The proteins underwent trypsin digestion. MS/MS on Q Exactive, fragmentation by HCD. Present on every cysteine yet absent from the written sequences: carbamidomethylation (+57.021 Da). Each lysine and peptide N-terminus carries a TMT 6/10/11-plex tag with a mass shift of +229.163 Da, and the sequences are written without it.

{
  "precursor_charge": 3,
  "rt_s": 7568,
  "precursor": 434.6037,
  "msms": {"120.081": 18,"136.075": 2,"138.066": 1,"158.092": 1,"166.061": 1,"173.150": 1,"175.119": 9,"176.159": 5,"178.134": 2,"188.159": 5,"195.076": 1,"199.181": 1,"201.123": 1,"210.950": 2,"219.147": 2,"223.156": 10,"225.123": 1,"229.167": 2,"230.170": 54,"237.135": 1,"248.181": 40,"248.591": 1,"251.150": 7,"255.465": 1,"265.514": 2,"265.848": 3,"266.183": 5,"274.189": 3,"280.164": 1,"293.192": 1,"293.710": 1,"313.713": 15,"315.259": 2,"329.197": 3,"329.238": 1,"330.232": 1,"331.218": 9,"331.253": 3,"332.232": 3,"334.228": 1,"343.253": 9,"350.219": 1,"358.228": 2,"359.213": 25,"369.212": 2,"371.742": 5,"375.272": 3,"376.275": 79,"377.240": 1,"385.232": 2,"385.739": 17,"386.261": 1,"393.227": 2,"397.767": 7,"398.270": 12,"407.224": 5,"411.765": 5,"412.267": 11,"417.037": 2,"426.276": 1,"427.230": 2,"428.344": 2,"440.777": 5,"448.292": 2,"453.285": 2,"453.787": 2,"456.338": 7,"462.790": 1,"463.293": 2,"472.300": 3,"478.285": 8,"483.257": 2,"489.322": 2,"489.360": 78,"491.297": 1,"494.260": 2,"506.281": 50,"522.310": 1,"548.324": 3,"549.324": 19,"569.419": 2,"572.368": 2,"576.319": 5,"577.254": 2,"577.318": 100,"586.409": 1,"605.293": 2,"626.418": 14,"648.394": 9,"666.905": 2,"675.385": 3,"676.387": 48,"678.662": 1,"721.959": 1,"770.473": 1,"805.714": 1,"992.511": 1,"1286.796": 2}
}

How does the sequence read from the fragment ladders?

From precursor m/z 434.6037 and charge 3+, the neutral mass comes to 1300.789 Da.

From a start of water plus a proton (19.018), the y ions read from the C-terminal end:
y1 376.275: +357.257 = K(+229.16)
y2 489.360: +113.085 = L/I
y3 626.418: +137.058 = H
Intact peptide (MH+) less the final y ion: 675.38 = a gap that this step does not resolve

b series, N-terminal residue first, counted from a proton (1.007):
b1 359.213: +358.206 = E with the terminal +229.16
b2 506.281: +147.068 = F
b3 577.318: +71.037 = A
b4 676.387: +99.069 = V
Subtracting water and the last b ion from MH+: 607.40 = a gap that this step does not resolve

Sequence matched: EFAVHLK (theoretical mass 1300.791 Da). The ladders do not distinguish L from I.

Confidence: 99%
Peak labels: [(376.275, "y1"), (489.360, "y2"), (626.418, "y3"), (313.713, "y3²⁺"), (472.300, "y6²⁺"), (359.213, "b1"), (506.281, "b2"), (577.318, "b3"), (676.387, "b4"), (407.224, "b5²⁺"), (331.218, "a1"), (478.285, "a2"), (549.324, "a3"), (648.394, "a4"), (223.156, "HL-CO internal"), (237.135, "VH internal"), (251.150, "HL internal"), (350.219, "VHL internal"), (120.081, "imm(F)"), (230.170, "cleaved tag")]